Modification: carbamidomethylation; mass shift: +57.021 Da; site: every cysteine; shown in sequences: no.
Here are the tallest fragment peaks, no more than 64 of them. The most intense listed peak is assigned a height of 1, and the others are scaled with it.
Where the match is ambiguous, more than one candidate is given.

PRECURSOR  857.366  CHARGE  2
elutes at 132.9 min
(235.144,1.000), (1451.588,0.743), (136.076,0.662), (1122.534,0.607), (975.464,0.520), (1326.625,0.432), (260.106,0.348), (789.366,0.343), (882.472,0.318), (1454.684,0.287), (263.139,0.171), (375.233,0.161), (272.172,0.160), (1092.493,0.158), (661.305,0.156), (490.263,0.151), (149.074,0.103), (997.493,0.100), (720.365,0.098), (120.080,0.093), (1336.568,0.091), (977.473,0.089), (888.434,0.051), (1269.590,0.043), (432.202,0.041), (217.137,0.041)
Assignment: YVDDEDEQMVDSLR [99%]
PTMs: none
Chemical formula: C70H108N18O30S
Theoretical neutral mass: 1712.7199 Da
Measured neutral mass: 1712.717 Da
Residues whose order the peaks leave open: Y1-V2, D4-E5, E7-Q8, M9-V10, S12-R14
Peak assignments:
136.08 imm(Y)
235.14 a2
263.14 b2
375.23 y3
490.26 y4
720.37 y6
977.47 y8
1092.49 y9
1336.57 y11
1451.59 y12
Another precursor seems to contribute: MQQGFFSVQQTCPR, charge 2, m/z 857.39; its peaks: b2 260.11, y2 272.17, y3 432.20, y5 661.31, y6 789.37, y7 888.43, y8 975.46, y9 1122.53, y11 1326.63, y12 1454.68

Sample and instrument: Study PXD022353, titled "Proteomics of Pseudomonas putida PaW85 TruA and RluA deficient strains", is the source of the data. Species of origin: Pseudomonas putida KT2440. The sample: strain: PaW85 (KT2440 isogenic); material: whole cells; genotype: truA deletion; medium: M9 glucose + casamino acids; time: mid-log phase. Enzymatic digestion was performed using trypsin. The instrument in this experiment was LTQ Orbitrap XL.